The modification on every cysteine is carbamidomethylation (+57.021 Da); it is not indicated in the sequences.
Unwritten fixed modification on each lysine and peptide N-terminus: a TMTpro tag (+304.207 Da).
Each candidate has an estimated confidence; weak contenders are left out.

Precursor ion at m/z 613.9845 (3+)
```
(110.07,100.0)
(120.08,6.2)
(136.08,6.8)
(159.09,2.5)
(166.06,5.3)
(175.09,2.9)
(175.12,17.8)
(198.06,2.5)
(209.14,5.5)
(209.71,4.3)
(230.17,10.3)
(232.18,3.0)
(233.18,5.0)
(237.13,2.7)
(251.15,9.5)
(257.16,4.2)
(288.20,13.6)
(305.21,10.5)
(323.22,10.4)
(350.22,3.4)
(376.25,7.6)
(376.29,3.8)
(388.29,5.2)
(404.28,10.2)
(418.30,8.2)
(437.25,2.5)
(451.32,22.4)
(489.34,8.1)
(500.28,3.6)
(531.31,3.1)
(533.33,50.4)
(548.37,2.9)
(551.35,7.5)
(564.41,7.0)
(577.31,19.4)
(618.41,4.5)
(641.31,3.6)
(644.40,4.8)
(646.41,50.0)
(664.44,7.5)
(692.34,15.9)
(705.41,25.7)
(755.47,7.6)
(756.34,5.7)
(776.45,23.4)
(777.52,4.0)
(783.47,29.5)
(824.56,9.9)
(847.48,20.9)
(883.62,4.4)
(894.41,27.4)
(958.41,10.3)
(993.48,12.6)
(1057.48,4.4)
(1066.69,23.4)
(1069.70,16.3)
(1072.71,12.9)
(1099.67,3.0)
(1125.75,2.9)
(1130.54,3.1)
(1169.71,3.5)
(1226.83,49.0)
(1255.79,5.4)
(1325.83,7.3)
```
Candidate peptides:
- LDIHVW(ox)DGM(ox)YVR	90%
PTMs: oxidation on W6 and oxidation on M9 | Matched intensity: 51% | Cleavages seen: 9 of 11 | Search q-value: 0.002 | Species: Python bivittatus | Measured neutral mass: 1838.932 Da | Residues the ladder does not order: G8-M9, Y10-V11
Fragment ions: 110.07 -> Imm-H; 533.33 -> b2; 646.41 -> b3; 783.47 -> b4; 894.41 -> y7-CH4SO; 577.31 -> y5-CH4SO; 175.12 -> y1; 692.34 -> y6-CH4SO; 993.48 -> y8-CH4SO; 305.21 -> tag ion; 958.41 -> y7; 418.30 -> b1; 755.47 -> a4; 136.08 -> Imm-Y; 756.34 -> y6; 618.41 -> a3; 1057.48 -> y8; 257.16 -> y2-NH3; 641.31 -> y5; 350.22 -> internal IHV; 1130.54 -> y9-CH4SO; 437.25 -> y3; 159.09 -> Imm-W

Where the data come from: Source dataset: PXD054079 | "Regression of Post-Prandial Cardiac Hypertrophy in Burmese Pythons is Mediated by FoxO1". Species of origin: Python bivittatus. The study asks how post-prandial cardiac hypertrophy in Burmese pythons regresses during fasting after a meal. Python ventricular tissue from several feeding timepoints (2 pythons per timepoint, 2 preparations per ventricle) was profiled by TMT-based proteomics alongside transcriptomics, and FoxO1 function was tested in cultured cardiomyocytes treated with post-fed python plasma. Ventricle lysed in SDS buffer, reduced/alkylated, SP3 digestion with Lys-C/trypsin, TMTpro 16-plex labelling, high-pH reversed-phase fractionation into 12 fractions, nano C18 LC on Q Exactive HF-X, HCD MS2 data-dependent top-15. Sample details: material: heart ventricle tissue; mixed: pooled feeding timepoints (TMT multiplex). The peptides result from digestion with trypsin. Instrument used: Q Exactive HF-X. Charge deconvolution was applied to those fragments whose charge was readable.